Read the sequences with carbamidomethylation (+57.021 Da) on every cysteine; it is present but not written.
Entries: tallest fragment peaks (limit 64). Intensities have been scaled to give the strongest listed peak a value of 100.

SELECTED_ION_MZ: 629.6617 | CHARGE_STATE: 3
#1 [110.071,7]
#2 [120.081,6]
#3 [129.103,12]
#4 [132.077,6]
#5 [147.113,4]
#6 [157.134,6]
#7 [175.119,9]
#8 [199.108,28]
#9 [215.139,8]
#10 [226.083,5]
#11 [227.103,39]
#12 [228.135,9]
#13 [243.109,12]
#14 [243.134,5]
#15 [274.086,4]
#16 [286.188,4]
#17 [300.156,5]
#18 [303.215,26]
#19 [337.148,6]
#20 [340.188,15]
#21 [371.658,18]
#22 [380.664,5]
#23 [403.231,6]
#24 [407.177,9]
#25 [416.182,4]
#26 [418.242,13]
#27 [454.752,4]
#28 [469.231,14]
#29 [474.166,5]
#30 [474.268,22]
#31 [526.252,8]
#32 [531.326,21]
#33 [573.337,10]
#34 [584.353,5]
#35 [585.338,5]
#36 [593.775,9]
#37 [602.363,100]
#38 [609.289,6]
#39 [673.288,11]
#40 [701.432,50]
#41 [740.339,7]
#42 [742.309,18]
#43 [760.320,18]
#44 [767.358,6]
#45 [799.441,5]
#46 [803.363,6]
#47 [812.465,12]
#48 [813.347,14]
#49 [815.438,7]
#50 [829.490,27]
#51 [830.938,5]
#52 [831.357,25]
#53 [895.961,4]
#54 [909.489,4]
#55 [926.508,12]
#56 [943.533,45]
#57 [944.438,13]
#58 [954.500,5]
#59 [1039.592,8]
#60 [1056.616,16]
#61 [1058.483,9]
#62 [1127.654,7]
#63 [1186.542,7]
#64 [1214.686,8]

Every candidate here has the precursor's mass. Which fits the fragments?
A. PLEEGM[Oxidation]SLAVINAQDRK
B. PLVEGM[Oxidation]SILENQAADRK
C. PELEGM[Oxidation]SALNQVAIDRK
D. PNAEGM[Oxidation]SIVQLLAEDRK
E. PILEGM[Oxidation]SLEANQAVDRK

PELEGM[Oxidation]SALNQVAIDRK, listed as C. b and y ions matched to peaks: 12 for A, 3 for B, 22 for C, 3 for D and 3 for E.

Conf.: secure
Fragment annotation:
602.363 y5
701.432 y6
943.533 y8
227.103 b2
199.108 a2
829.490 y7
303.215 y2
831.357 b8
531.326 y4
742.309 b7-18
760.320 b7
1056.616 y9
340.188 b3
813.347 b8-18
469.231 b4
944.438 b9
418.242 y3
926.508 y8-17
129.103 y1-18
812.465 y7-17
243.109 int. NQ
673.288 b6
1058.483 b10
228.135 int. LN
526.252 b5
1039.592 y9-17
215.139 int. EL-28
1214.686 y11
1186.542 b11
1127.654 y10
767.358 b8-64
609.289 b6-64
803.363 a8
243.134 int. EL
585.338 y5-17
300.156 int. LEG
584.353 y5-18
830.938 y15^2+
147.113 y1
286.188 y2-17